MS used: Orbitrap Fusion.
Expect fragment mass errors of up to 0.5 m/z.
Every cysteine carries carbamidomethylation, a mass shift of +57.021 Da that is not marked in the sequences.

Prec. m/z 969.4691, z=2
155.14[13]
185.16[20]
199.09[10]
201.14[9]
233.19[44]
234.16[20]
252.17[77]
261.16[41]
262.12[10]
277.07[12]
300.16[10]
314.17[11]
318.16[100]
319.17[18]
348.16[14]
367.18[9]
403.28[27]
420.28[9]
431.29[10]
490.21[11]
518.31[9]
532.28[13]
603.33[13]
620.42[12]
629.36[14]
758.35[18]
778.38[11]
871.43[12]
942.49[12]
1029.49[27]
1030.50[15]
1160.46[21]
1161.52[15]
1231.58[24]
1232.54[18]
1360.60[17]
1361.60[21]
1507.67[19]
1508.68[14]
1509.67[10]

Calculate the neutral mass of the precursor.
The value is 1936.924 Da, the product of (m/z − 1.00728) and 2.

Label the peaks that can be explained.
155.14 [y(1)], 252.17 [y(2)], 367.18 [y(3)], 629.36 [y(5)], 758.35 [y(6)], 871.43 [y(7)], 942.49 [y(8)], 1029.49 [y(9)], 1160.46 [y(10)], 1231.58 [y(11)], 1360.60 [y(12)], 1507.67 [y(13)], 261.16 [b(2)], 318.16 [b(3)], 431.29 [b(4)], 778.38 [b(7)], 300.16 [b(3)-H2O], 233.19 [a(2)], 403.28 [a(4)], 1030.50 [y(9) isotope], 1161.52 [y(10) isotope], 1232.54 [y(11) isotope], 1508.68 [y(13) isotope]

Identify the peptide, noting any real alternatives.
LFGLFEAMSAIEMMDPK(+8.01) [secure]

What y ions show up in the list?
y1, y2, y3, y5, y6, y7, y8, y9, y10, y11, y12 and y13.

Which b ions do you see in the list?
b2, b3, b4 and b7.

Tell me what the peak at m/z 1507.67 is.
The peak at m/z 1507.67 is y(13): the last 13 residues (FEAMSAIEMMDPK), charge 1+.